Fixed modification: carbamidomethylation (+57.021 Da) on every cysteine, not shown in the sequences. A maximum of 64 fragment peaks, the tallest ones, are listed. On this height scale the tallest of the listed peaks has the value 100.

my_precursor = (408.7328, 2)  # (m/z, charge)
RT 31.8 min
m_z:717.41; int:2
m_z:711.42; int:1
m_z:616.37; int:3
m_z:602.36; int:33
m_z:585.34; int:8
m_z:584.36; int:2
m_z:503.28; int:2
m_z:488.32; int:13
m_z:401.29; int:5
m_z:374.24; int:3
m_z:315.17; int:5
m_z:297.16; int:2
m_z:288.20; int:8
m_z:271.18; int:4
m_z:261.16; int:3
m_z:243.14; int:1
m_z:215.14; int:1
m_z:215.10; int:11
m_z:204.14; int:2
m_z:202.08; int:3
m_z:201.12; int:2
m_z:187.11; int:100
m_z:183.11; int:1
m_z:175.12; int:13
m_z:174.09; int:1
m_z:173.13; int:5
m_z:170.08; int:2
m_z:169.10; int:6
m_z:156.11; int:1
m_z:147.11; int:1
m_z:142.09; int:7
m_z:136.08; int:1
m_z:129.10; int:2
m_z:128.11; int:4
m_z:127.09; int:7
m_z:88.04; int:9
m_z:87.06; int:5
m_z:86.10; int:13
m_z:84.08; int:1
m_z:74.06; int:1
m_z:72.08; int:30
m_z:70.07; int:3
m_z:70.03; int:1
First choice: DVNSLIR
Confidence in the match: 99%
PTMs: none
Monoisotopic mass: 815.4501 Da
Mass error: +1.1 ppm
Share of listed intensity explained: 80%
Backbone bonds with an ion: 5 of 6
From protein: Vacuolar protein-sorting-associated protein 24 (FUG_LOCUS296753, A0A2H3H3H6)
Protein positions: 123-129
Protein's organism: Gibberella zeae
Observed mass: 815.451 Da
Stretches of unproven order: D1-V2
Ions assigned:
m_z:717.41; int:2; assignment:none
m_z:711.42; int:1; assignment:none
m_z:616.37; int:3; assignment:none
m_z:602.36; int:33; assignment:y5
m_z:585.34; int:8; assignment:y5-NH3
m_z:584.36; int:2; assignment:y5-H2O
m_z:503.28; int:2; assignment:none
m_z:488.32; int:13; assignment:y4
m_z:401.29; int:5; assignment:y3
m_z:374.24; int:3; assignment:none
m_z:315.17; int:5; assignment:int. NSL
m_z:297.16; int:2; assignment:int. NSL-H2O
m_z:288.20; int:8; assignment:y2
m_z:271.18; int:4; assignment:y2-NH3
m_z:261.16; int:3; assignment:none
m_z:243.14; int:1; assignment:none
m_z:215.14; int:1; assignment:none
m_z:215.10; int:11; assignment:b2
m_z:204.14; int:2; assignment:none
m_z:202.08; int:3; assignment:int. NS
m_z:201.12; int:2; assignment:none
m_z:187.11; int:100; assignment:a2
m_z:183.11; int:1; assignment:none
m_z:175.12; int:13; assignment:y1
m_z:174.09; int:1; assignment:int. NS-CO
m_z:173.13; int:5; assignment:none
m_z:170.08; int:2; assignment:none
m_z:169.10; int:6; assignment:none
m_z:156.11; int:1; assignment:none
m_z:147.11; int:1; assignment:none
m_z:142.09; int:7; assignment:none
m_z:136.08; int:1; assignment:none
m_z:129.10; int:2; assignment:none
m_z:128.11; int:4; assignment:none
m_z:127.09; int:7; assignment:none
m_z:88.04; int:9; assignment:a1
m_z:87.06; int:5; assignment:imm(N)
m_z:86.10; int:13; assignment:imm(L/I)
m_z:84.08; int:1; assignment:none
m_z:74.06; int:1; assignment:none
m_z:72.08; int:30; assignment:imm(V)
m_z:70.07; int:3; assignment:none
m_z:70.03; int:1; assignment:none
Looks chimeric with: VTLELGGK (2+), giving 147.11: y1 | 201.12: b2 | 204.14: y2 | 261.16: y3 | 374.24: y4 | 503.28: y5 | 616.37: y6 | 717.41: y7

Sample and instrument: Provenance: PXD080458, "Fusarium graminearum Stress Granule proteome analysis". Sample species: Fusarium graminearum. Sample conditions: extract: stress granule-enriched fraction. Protease: trypsin. Instrument: Q Exactive.